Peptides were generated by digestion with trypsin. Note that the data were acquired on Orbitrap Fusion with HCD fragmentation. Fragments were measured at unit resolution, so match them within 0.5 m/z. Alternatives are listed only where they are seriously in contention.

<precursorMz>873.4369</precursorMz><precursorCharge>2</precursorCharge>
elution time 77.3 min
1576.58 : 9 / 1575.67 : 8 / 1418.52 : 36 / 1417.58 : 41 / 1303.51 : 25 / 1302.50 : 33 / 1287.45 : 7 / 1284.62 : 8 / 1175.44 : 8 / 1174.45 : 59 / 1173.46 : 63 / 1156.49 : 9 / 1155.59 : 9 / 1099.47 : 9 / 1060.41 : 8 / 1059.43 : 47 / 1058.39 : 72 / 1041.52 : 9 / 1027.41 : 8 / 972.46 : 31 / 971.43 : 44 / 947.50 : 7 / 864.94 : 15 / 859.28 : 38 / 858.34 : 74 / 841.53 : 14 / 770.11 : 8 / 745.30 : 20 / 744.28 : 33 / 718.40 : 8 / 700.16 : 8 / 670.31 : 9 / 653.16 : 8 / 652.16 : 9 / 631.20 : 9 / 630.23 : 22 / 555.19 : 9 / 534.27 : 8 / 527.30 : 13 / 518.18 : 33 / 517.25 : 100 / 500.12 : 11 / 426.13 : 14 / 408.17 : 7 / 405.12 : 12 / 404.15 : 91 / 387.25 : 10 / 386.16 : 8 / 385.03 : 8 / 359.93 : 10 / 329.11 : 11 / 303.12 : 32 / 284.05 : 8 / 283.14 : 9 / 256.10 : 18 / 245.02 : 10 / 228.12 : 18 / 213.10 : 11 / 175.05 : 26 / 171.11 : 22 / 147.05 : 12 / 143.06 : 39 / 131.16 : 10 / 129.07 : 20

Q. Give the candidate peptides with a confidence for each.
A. GLGTDEDSLNNILTQR
Est. probability: 99%

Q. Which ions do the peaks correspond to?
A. 143.06 -> a2, 171.11 -> b2, 175.05 -> y1, 228.12 -> b3, 303.12 -> y2, 329.11 -> b4, 386.16 -> y3-H2O, 404.15 -> y3, 405.12 -> y3 isotope, 426.13 -> b5-H2O, 500.12 -> y4-NH3, 517.25 -> y4, 518.18 -> y4 isotope, 555.19 -> b6-H2O, 630.23 -> y5, 631.20 -> y5 isotope, 744.28 -> y6, 745.30 -> y6 isotope, 858.34 -> y7, 859.28 -> y7 isotope, 971.43 -> y8, 972.46 -> y8 isotope, 1041.52 -> y9-NH3, 1058.39 -> y9, 1059.43 -> y9 isotope, 1155.59 -> y10-H2O, 1156.49 -> y10-NH3, 1173.46 -> y10, 1174.45 -> y10 isotope, 1284.62 -> y11-H2O, 1302.50 -> y11, 1303.51 -> y11 isotope, 1417.58 -> y12, 1418.52 -> y12 isotope, 1575.67 -> y14, 1576.58 -> y14 isotope